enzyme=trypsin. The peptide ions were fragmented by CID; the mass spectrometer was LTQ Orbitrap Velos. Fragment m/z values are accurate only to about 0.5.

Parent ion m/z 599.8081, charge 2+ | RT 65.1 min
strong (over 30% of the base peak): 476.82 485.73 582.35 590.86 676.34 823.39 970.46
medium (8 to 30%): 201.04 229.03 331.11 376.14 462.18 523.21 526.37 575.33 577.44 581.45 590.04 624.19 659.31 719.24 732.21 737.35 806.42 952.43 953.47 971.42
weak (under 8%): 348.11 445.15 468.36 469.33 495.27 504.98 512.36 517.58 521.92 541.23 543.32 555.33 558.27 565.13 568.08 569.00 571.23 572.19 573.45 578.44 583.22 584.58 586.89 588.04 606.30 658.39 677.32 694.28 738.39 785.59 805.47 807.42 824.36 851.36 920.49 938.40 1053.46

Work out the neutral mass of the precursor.
The m/z less the proton mass (1.00728), all multiplied by 2, is 1197.602 Da.

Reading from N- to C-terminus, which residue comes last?
Lysine, K.

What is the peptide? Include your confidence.
DIFFTINSNK
Posterior probability: 0.99
Close rivals: none

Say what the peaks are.
462.18 -> y4 | 575.33 -> y5 | 676.34 -> y6 | 823.39 -> y7 | 970.46 -> y8 | 485.73 -> y8(2+) | 229.03 -> b2 | 376.14 -> b3 | 523.21 -> b4 | 624.19 -> b5 | 737.35 -> b6 | 851.36 -> b7 | 938.40 -> b8 | 331.11 -> y3-NH3 | 445.15 -> y4-NH3 | 558.27 -> y5-NH3 | 658.39 -> y6-H2O | 659.31 -> y6-NH3 | 805.47 -> y7-H2O | 806.42 -> y7-NH3 | 952.43 -> y8-H2O | 953.47 -> y8-NH3 | 476.82 -> y8-H2O(2+) | 606.30 -> b5-H2O | 719.24 -> b6-H2O | 920.49 -> b8-H2O | 201.04 -> a2 | 495.27 -> a4 | 590.86 -> p-H2O(2+) | 677.32 -> y6+i | 738.39 -> b6+i | 807.42 -> y7-NH3+i | 824.36 -> y7+i | 971.42 -> y8+i

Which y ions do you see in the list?
y4, y5, y6, y7 and y8.

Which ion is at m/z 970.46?
m/z 970.46 is assigned as y8, that is, the last 8 residues (FFTINSNK), charge 1+.

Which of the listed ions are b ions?
b2, b3, b4, b5, b6, b7 and b8.

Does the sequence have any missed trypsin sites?
Zero.